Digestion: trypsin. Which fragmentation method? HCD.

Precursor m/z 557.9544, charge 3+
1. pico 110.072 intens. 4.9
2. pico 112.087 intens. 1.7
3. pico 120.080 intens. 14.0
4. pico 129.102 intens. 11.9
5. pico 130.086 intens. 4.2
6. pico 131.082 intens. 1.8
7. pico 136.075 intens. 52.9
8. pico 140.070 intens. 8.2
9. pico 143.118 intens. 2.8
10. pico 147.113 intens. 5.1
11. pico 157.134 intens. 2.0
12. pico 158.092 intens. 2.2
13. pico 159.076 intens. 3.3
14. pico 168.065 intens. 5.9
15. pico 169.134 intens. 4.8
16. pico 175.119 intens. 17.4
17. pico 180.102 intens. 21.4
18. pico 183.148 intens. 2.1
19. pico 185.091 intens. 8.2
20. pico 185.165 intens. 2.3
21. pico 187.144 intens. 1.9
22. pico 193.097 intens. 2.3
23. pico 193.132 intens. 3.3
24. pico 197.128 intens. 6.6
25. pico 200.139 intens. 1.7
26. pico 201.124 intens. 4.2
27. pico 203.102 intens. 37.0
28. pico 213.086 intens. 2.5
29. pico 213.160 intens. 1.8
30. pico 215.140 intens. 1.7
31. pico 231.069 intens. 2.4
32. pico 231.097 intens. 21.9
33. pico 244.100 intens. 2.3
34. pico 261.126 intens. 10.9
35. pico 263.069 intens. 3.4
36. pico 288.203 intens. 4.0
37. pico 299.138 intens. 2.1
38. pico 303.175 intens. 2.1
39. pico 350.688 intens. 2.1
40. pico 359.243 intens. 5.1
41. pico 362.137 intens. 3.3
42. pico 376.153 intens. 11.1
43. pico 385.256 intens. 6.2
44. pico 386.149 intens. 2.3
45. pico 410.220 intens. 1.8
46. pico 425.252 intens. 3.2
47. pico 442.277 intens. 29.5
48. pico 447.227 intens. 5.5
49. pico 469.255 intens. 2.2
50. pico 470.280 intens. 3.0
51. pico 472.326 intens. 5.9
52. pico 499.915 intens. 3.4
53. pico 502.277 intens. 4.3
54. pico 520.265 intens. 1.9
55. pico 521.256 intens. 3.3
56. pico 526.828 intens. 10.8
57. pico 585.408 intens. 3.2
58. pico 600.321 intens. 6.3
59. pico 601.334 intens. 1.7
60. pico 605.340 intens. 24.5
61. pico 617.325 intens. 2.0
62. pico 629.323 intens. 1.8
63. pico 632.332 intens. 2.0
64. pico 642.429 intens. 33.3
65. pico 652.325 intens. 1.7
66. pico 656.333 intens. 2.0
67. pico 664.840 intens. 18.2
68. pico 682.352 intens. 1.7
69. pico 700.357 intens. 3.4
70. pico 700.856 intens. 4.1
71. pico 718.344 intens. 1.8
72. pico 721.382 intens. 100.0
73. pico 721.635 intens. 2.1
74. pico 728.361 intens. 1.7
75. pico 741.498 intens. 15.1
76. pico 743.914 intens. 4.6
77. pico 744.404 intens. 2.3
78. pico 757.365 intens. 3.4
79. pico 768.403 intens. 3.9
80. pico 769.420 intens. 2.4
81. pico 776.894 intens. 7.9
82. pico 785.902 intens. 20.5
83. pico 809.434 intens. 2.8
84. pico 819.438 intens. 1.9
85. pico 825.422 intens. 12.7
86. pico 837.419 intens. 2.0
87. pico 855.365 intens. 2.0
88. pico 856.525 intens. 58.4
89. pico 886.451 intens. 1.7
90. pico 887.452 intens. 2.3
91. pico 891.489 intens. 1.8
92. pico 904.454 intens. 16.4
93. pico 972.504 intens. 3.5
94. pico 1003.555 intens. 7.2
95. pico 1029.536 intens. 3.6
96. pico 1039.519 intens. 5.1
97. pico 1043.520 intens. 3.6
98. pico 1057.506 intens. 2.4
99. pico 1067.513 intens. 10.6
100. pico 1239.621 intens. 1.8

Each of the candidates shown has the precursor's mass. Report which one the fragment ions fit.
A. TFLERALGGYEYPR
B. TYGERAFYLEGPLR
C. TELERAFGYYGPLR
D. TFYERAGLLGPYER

TELERAFGYYGPLR, option C. The matched b and y ions number 3 for A, 6 for B, 21 for C and 2 for D.

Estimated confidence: confident
Peak identities: 112.087 is imm. R-NH3 | 120.080 is imm. F | 136.075 is imm. Y | 158.092 is y1-NH3 | 175.119 is y1 | 193.132 is y3^2+ | 203.102 is a2 | 213.086 is b2-H2O | 231.097 is b2 | 288.203 is y2 | 303.175 is y5^2+ | 350.688 is b6^2+ | 385.256 is y3 | 425.252 is y4-NH3 | 442.277 is y4 | 600.321 is y10^2+ | 601.334 is a5 | 605.340 is y5 | 629.323 is b5 | 656.333 is y11-NH3^2+ | 664.840 is y11^2+ | 682.352 is b6-H2O | 700.357 is b6 | 721.382 is y12^2+ | 768.403 is y6 | 776.894 is y13-H2O^2+ | 785.902 is y13^2+ | 825.422 is y7 | 886.451 is b8-H2O | 904.454 is b8 | 972.504 is y8 | 1039.519 is a9 | 1043.520 is y9 | 1067.513 is b9